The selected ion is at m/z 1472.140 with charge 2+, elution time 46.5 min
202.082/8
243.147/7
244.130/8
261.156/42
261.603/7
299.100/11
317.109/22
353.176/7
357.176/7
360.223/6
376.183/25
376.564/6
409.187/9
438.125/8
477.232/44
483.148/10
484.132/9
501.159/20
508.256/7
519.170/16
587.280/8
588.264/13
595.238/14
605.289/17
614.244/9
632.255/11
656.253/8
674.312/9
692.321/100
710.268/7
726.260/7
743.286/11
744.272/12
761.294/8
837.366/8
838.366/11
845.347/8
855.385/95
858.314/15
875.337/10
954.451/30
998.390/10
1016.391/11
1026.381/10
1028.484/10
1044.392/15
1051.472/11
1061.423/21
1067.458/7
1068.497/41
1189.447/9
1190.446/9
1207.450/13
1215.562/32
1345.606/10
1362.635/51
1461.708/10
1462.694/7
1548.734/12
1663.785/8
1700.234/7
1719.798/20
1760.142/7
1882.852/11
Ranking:
1) SDNSDLENWYGNSVFFNVYSQTDNK (firm, 99%)
Formula: C129H179N33O47
Calculated mass: 2942.2631 Da
Share of listed intensity explained: 81%
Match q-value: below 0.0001
Protein: T9SS C-terminal target domain-containing protein (Fjoh_3194, A5FF07)
Neutral mass: 2942.265 Da
Order not shown by the fragments: S1-N3, S4-D5, G11-N12, N24-K25
Assignments:
- 261.156: y2
- 376.183: y3
- 477.232: y4
- 605.289: y5
- 692.321: y6
- 855.385: y7
- 954.451: y8
- 1068.497: y9
- 1215.562: y10
- 1362.635: y11
- 1461.708: y12
- 1548.734: y13
- 1719.798: y15
- 1882.852: y16
- 317.109: b3
- 519.170: b5
- 632.255: b6
- 761.294: b7
- 875.337: b8
- 1061.423: b9
- 243.147: y2-H2O
- 244.130: y2-NH3
- 587.280: y5-H2O
- 588.264: y5-NH3
- 674.312: y6-H2O
- 837.366: y7-H2O
- 838.366: y7-NH3
- 1051.472: y9-NH3
- 1345.606: y11-NH3
- 299.100: b3-H2O
- 501.159: b5-H2O
- 614.244: b6-H2O
- 743.286: b7-H2O
- 744.272: b7-NH3
- 858.314: b8-NH3
- 1044.392: b9-NH3
- 1207.450: b10-NH3
- 202.082: NS internal
- 357.176: LEN internal
- 409.187: FFN internal
- 508.256: VFFN internal

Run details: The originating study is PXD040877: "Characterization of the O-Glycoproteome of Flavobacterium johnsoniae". The sample analysed here came from Flavobacterium johnsoniae UW101. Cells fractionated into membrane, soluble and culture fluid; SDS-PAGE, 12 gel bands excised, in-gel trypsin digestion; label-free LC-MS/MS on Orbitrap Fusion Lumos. Sample conditions: strain: UW101; extract: SDS-PAGE gel bands, trypsin digest. Digest: trypsin. The measurements were made on Orbitrap Fusion Lumos.